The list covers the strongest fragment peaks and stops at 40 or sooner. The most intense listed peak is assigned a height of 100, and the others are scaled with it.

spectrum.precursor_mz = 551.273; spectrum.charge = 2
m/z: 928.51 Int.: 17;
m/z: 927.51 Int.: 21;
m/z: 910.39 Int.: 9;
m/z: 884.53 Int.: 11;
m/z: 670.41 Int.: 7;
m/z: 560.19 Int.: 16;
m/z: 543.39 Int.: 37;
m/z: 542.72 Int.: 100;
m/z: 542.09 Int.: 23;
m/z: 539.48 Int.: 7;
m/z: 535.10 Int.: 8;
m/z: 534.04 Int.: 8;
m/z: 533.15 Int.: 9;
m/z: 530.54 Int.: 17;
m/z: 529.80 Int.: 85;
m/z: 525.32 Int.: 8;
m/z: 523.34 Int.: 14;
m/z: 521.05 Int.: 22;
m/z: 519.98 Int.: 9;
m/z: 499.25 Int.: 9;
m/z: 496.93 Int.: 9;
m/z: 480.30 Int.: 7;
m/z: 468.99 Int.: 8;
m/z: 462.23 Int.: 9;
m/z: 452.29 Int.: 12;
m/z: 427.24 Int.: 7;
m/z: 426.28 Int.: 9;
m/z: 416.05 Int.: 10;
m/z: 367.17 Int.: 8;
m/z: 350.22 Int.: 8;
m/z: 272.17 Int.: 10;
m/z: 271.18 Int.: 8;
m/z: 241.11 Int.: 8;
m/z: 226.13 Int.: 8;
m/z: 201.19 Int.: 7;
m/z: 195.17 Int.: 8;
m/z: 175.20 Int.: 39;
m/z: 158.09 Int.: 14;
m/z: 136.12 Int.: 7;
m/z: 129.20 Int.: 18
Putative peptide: (carb)-NLRDQAADR
Probability correct: 0.75
Other candidates: something else (0.25)
Measured neutral mass: 1100.531 Da
Peak identities: b1 at 158.09; y1 at 175.20; b2 at 271.18; b4-NH3 at 525.32; p-H2O 2+ at 542.72; y5 at 560.19; b5 at 670.41; b8-NH3 at 910.39; b8 at 927.51

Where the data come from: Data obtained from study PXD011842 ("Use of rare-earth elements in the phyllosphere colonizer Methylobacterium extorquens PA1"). organism=Methylorubrum extorquens PA1. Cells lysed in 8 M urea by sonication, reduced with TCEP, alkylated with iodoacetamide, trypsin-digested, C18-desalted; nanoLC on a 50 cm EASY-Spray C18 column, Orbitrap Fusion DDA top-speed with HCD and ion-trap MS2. Conditions of this sample: strain: PA1; material: bacterial cells. Digest: trypsin. The mass spectrometer used was Orbitrap Fusion, with HCD as the fragmentation method. MS2 resolution: low (0.5 m/z tolerance).